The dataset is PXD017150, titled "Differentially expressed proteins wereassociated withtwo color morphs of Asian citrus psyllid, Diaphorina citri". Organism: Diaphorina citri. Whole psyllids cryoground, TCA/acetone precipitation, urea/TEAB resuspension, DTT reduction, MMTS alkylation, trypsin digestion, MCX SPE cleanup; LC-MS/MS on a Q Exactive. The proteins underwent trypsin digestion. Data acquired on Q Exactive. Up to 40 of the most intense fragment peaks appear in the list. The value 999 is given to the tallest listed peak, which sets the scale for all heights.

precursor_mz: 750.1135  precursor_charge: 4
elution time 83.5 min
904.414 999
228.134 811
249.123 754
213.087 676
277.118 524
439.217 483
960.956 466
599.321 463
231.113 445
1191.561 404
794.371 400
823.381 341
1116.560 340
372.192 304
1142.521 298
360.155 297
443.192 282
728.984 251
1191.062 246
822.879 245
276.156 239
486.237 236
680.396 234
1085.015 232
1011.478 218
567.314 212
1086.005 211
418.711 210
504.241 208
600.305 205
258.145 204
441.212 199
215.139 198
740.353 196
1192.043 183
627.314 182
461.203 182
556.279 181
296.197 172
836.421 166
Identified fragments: 213.087 is int. PD, 215.139 is int. TI, 228.134 is int. LN, 249.123 is a2, 258.145 is y2-H2O, 276.156 is y2, 277.118 is b2, 360.155 is int. PDF, 372.192 is b3-H2O, 439.217 is y3, 461.203 is int. PDFT, 486.237 is b4-H2O, 504.241 is b4, 567.314 is y4, 599.321 is b5-H2O, 600.305 is b5-NH3, 627.314 is y10²⁺, 680.396 is y5, 794.371 is y19³⁺, 822.879 is y13²⁺, 823.381 is y13²⁺ isotope, 904.414 is y14²⁺, 960.956 is y15²⁺, 1011.478 is y16²⁺, 1085.015 is y17²⁺, 1116.560 is y9, 1142.521 is y18²⁺, 1191.062 is y19²⁺, 1191.561 is y19²⁺ isotope
Hits:
  EFLNLPDFTIYFEDHSFSDIKYEK 99%
Modified residues: none; Chemical formula: C142H197N29O43; Error: +4.3 ppm; Bond coverage: 15 of 23; Source protein: Uncharacterized protein LOC113472388 (LOC113472388, A0A3Q0JHN8); Organism: Diaphorina citri; Observed mass: 2996.425 Da; Order taken from the database: E1-F2, L3-N4, F12-D14, S16-D19, E23-K24